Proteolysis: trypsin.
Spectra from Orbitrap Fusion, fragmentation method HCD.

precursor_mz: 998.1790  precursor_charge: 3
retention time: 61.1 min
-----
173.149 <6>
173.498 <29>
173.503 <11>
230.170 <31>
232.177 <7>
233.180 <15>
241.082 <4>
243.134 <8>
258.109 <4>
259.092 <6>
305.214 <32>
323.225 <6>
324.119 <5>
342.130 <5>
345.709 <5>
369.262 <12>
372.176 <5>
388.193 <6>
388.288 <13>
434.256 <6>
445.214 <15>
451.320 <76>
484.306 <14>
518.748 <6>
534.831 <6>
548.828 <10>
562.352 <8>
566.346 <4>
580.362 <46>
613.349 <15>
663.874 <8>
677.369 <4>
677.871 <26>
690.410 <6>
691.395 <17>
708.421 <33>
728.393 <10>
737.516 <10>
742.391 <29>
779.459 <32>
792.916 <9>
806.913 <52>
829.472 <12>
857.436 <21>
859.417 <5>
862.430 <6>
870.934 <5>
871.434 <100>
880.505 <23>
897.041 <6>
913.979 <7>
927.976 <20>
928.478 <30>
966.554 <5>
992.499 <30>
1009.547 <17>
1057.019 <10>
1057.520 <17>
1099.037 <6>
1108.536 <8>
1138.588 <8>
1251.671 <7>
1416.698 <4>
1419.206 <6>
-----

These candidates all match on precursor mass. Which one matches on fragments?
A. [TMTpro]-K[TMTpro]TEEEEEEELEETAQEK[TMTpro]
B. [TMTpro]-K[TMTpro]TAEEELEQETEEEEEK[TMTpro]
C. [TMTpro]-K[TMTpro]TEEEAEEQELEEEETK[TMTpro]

[TMTpro]-K[TMTpro]TEEEEEEELEETAQEK[TMTpro], labeled A.

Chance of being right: 99%
Fragment matches: y1 at 451.320; y2 at 580.362; y3 at 708.421; y4 at 779.459; y5 at 880.505; y6 at 1009.547; y7 at 1138.588; y8 at 1251.671; b1 at 737.516; b1^2 at 369.262; b3^2 at 484.306; b4^2 at 548.828; b5^2 at 613.349; b6^2 at 677.871; b7^2 at 742.391; b8^2 at 806.913; b9^2 at 871.434; b10^2 at 927.976; b11^2 at 992.499; b12^2 at 1057.019; y2-H2O at 562.352; y3-H2O at 690.410; y3-NH3 at 691.395; y3-H2O^2 at 345.709; b9-H2O^2 at 862.430; b13-NH3^2 at 1099.037; int EE-H2O at 241.082; int EL at 243.134; int QE at 258.109; int EE at 259.092; int EEL at 372.176; intact tag at 305.214; b10^2 isotope at 928.478; b12^2 isotope at 1057.520